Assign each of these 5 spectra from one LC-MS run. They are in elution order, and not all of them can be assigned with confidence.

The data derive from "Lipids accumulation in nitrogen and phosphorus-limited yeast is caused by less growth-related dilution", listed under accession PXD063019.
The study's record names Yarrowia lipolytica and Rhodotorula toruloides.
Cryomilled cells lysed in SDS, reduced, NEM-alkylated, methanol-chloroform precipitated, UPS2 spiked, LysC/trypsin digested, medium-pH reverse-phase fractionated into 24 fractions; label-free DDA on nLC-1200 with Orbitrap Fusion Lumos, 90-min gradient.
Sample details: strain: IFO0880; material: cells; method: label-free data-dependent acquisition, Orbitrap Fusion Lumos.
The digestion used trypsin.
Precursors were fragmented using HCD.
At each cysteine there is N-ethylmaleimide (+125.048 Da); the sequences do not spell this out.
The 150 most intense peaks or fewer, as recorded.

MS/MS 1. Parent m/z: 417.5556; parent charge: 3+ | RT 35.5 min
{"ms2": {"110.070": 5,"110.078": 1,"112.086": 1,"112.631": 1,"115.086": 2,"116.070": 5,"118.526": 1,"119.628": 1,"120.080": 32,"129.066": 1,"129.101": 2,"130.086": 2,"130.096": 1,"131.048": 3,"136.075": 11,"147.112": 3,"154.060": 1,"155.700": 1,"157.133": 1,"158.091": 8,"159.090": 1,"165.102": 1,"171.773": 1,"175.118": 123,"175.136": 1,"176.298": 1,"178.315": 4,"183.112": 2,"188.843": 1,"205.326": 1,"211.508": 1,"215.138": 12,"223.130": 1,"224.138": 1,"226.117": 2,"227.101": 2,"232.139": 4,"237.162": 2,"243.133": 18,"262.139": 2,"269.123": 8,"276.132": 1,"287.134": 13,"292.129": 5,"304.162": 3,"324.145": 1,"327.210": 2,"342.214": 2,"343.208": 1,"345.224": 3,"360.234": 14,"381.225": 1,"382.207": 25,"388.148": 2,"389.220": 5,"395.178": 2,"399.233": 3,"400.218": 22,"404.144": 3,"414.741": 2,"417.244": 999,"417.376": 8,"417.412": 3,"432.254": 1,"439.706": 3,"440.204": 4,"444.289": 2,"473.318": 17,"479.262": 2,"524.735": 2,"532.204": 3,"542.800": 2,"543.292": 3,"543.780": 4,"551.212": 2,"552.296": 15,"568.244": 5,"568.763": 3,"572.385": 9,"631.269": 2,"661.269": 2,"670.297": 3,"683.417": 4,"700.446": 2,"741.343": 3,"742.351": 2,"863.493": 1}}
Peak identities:
147.112,y1 +K
360.234,y3 +GR
473.318,y4 +I
237.162,y4(2+)
572.385,y5 +V
700.446,y6 +Q
863.493,y7 +Y
432.254,y7(2+)
552.296,y9(2+) +Q(-17.03)E
388.148,b3 +FQ(-17.03)E
551.212,b4 +Y
129.101,y1-H2O
130.086,y1-NH3
343.208,y3-NH3
683.417,y6-NH3
342.214,y6-NH3(2+)
543.292,y9-H2O(2+)
661.269,b5-H2O
327.210,internal IGR
404.144,internal Q(-17.03)EY
532.204,internal Q(-17.03)EYQ
112.086,imm R-NH3
120.080,imm F
136.075,imm Y
Proposed sequence: FQ(-17.03)EYQVIGRK 55%

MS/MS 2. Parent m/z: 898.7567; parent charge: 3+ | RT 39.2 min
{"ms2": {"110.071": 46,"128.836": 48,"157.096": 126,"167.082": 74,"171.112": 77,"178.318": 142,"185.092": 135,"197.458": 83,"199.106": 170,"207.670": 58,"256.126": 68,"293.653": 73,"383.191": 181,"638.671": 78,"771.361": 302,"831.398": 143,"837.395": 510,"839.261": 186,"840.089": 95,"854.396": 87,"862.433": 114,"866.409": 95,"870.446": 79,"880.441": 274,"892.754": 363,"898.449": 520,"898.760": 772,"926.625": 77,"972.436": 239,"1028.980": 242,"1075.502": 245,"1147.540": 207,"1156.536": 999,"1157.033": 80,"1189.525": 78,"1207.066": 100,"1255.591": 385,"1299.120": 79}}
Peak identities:
1075.502,y11
972.436,y20(2+)
1028.980,y21(2+) +L
1156.536,y24(2+) +PSA
1207.066,y25(2+) +T
1255.591,y26(2+) +P
837.395,y26(3+)
1299.120,y27(2+) +S
866.409,y27(3+)
185.092,b2 +PS
383.191,b4 +PT
1147.540,y24-H2O(2+)
167.082,b2-H2O
157.096,a2
892.754,p-H2O(3+)
898.760,p(3+)
171.112,internal PT-CO
199.106,internal PT
110.071,imm H
1157.033,y24(2+) iso1
Proposed sequence: PSPTPSALSSSPAHTSNPSASSSSSHTK 90%

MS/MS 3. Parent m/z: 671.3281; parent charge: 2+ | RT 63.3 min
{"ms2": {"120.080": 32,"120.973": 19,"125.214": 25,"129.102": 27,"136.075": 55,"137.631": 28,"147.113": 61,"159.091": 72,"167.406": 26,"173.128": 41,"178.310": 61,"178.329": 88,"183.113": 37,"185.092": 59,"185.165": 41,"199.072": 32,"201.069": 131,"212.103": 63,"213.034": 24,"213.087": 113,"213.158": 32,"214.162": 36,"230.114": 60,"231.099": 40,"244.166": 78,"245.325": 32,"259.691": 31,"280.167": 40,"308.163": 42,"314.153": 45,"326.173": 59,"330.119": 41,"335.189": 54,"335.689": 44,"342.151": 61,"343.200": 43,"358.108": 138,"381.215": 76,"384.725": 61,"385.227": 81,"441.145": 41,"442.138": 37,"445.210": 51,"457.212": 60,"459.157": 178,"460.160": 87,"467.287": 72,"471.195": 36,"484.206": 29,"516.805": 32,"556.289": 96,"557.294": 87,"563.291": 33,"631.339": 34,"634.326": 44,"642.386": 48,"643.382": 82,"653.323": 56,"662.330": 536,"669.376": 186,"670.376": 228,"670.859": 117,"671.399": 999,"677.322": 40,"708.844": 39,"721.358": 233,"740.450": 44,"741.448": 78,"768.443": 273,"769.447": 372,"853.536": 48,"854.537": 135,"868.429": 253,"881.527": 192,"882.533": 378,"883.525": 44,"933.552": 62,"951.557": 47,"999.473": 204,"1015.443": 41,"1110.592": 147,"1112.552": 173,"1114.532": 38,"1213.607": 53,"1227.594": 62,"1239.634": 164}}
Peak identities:
147.113,y1 +K
244.166,y2 +P
563.291,y4 +TW(+31.99)
634.326,y5 +A
721.358,y6 +S
868.429,y7 +F
999.473,y8 +M
1112.552,y9 +L
1213.607,y10 +T
230.114,b2 +QT
343.200,b3 +L
129.102,y1-H2O
445.210,y3-NH3
212.103,b2-H2O
213.087,b2-NH3
326.173,b3-NH3
457.212,b4-NH3
662.330,p-H2O(2+)
120.080,imm F
159.091,imm W
Proposed sequence: QTLMFSATW(+31.99)PK 90%

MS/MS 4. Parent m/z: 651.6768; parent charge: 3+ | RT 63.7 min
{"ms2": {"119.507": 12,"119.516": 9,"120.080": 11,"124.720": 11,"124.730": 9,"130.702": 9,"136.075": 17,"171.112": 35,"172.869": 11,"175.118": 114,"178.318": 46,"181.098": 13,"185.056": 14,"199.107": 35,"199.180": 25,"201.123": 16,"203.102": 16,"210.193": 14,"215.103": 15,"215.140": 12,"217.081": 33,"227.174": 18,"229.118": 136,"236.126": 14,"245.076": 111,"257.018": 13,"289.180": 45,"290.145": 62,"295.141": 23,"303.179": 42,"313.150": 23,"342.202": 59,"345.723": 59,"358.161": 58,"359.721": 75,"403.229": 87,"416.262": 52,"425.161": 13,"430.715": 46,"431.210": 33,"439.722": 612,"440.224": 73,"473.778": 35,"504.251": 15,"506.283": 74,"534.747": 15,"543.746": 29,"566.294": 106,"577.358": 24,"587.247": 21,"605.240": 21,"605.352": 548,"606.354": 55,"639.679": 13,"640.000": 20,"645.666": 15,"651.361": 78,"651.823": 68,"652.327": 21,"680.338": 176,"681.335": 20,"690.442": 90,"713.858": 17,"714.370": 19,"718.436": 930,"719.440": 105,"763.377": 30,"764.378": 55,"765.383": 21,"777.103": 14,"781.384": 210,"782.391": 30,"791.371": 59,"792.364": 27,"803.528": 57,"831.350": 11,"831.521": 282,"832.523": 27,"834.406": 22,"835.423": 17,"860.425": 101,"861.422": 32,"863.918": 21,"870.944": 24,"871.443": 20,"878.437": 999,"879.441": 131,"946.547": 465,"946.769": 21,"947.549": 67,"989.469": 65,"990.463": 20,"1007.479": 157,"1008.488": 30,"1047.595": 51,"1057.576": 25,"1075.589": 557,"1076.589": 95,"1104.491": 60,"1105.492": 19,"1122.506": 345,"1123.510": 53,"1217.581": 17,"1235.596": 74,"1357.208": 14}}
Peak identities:
175.118,y1 +R
290.145,y2 +D
403.229,y3 +L
566.294,y4 +Y
680.338,y5 +N
781.384,y6 +T
878.437,y7 +P
439.722,y7(2+)
1007.479,y8 +E
1122.506,y9 +D
1235.596,y10 +L
506.283,b4
605.352,b5 +V
303.179,b5(2+)
718.436,b6 +I
359.721,b6(2+)
831.521,b7 +L
416.262,b7(2+)
946.547,b8 +D
473.778,b8(2+)
1075.589,b9 +E
763.377,y6-H2O
860.425,y7-H2O
430.715,y7-H2O(2+)
431.210,y7-NH3(2+)
989.469,y8-H2O
1104.491,y9-H2O
1217.581,y10-H2O
1057.576,b9-H2O
577.358,a5
690.442,a6
803.528,a7
1047.595,a9
171.112,internal PT-CO
181.098,internal PT-H2O
199.107,internal PT
199.180,internal IL-CO
201.123,internal LD-CO
217.081,internal DE-CO
227.174,internal IL
229.118,internal LD
245.076,internal DE
295.141,internal PTN-H2O
313.150,internal PTN
342.202,internal ILD
358.161,internal LDE
136.075,imm Y
440.224,y7(2+) iso1
606.354,b5 iso1
681.335,y5 iso1
719.440,b6 iso1
782.391,y6 iso1
832.523,b7 iso1
861.422,y7-H2O iso1
879.441,y7 iso1
947.549,b8 iso1
990.463,y8-H2O iso1
1008.488,y8 iso1
1076.589,b9 iso1
1105.492,y9-H2O iso1
1123.510,y9 iso1
Proposed sequence: RPH(+15.99)VVILDEPTNYLDR 65% or RP(+15.99)HVVILDEPTNYLDR 10%
These differ only in where the modification sits.

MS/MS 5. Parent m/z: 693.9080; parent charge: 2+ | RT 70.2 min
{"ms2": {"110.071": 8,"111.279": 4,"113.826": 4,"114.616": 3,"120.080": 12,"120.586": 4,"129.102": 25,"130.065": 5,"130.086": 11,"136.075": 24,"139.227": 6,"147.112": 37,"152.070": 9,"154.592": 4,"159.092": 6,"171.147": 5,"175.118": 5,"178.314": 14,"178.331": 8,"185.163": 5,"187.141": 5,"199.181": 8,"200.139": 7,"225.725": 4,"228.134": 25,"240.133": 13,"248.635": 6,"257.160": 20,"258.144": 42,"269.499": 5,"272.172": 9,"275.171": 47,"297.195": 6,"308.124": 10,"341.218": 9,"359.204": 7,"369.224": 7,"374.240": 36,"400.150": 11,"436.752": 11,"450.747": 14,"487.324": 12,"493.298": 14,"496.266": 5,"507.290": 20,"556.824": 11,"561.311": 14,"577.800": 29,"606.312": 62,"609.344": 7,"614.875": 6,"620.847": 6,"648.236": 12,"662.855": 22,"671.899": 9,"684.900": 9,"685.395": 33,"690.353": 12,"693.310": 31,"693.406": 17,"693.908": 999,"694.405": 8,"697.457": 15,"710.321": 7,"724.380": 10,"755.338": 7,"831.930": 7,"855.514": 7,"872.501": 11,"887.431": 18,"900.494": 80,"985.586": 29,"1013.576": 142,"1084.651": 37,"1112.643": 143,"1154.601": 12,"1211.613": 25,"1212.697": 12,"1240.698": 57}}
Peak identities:
147.112,y1 +K
275.171,y2 +Q
374.240,y3 +V
487.324,y4 +I
697.457,y6 +PI
614.875,y10(2+)
258.144,b3 +GTV
561.311,b5 +FR
690.353,b6 +E
900.494,b8 +PI
450.747,b8(2+)
1013.576,b9 +I
507.290,b9(2+)
1112.643,b10 +V
556.824,b10(2+)
1240.698,b11 +Q
620.847,b11(2+)
129.102,y1-H2O
130.086,y1-NH3
257.160,y2-H2O
240.133,b3-H2O
872.501,a8
985.586,a9
1084.651,a10
1212.697,a11
684.900,p-H2O(2+)
685.395,p-NH3(2+)
693.908,p(2+)
200.139,internal VQ-CO
228.134,internal VQ
341.218,internal IVQ
120.080,imm F
694.405,p(2+) iso1
Proposed sequence: GTVFREPIIVQK 99%